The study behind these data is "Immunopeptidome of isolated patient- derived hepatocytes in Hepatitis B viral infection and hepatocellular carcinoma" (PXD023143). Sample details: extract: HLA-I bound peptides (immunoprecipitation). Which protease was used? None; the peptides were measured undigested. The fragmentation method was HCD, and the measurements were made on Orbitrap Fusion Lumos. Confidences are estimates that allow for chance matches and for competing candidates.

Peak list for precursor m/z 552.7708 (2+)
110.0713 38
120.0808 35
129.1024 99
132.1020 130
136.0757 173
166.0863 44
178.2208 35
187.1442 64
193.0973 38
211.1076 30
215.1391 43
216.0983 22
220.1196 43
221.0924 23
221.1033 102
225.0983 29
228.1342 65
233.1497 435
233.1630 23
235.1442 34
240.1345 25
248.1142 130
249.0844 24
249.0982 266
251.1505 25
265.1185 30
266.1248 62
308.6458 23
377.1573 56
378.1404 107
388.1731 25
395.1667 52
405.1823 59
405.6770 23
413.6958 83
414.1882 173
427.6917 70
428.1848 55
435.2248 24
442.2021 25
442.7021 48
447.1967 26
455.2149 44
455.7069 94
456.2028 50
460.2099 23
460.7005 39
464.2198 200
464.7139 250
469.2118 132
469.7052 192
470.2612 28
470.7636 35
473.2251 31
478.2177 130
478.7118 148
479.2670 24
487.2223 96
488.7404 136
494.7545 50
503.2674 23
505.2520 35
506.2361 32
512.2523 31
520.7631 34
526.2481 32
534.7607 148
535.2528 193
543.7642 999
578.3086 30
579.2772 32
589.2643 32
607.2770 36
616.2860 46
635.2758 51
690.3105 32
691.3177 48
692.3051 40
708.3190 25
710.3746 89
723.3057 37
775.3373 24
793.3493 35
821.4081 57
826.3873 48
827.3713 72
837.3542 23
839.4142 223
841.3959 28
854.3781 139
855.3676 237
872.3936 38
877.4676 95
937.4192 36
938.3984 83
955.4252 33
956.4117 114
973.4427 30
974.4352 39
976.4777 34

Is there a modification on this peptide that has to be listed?
No, none.

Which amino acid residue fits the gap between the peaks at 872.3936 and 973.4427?
Gap: 101.0491 | Match: threonine (T) | Residue mass: 101.0477

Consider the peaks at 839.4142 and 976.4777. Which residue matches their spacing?
The spacing of 137.0635 matches histidine (H), whose residue mass is 137.0589.

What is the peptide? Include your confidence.
QHEKEGYTI (almost certain)

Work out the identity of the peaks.
precursor-18(2+) at 543.7642; y2 at 233.1497; b2-17 at 249.0982; b7-17 at 855.3676; y7 at 839.4142; Y immonium at 136.0757; b8-17(2+) at 478.7118; b7-18 at 854.3781; y8(2+) at 488.7404; y1 at 132.1020; b2-18 at 248.1142; b8-18(2+) at 478.2177; b8-17 at 956.4117; b3-17 at 378.1404; b8(2+) at 487.2223; y6 at 710.3746; b7-18(2+) at 427.6917; b2 at 266.1248; y7-18 at 821.4081; b3-18 at 377.1573; b7-17(2+) at 428.1848; b3 at 395.1667; b5-17 at 635.2758; b6-18 at 691.3177; y2-18 at 215.1391; b6-17 at 692.3051; int(GY-28) at 193.0973; H immonium at 110.0713; b7 at 872.3936; b4-18 at 505.2520; y8 at 976.4777; b8-18 at 955.4252; b4-17 at 506.2361; b8 at 973.4427; int(YT) at 265.1185; y4-18 at 435.2248; int(GY) at 221.0924

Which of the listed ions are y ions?
y1, y2, y6, y7 and y8.

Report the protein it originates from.
Clustered mitochondria protein homolog (CLUH, O75153), residues 1167 to 1175.

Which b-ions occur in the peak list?
b2, b3, b7 and b8.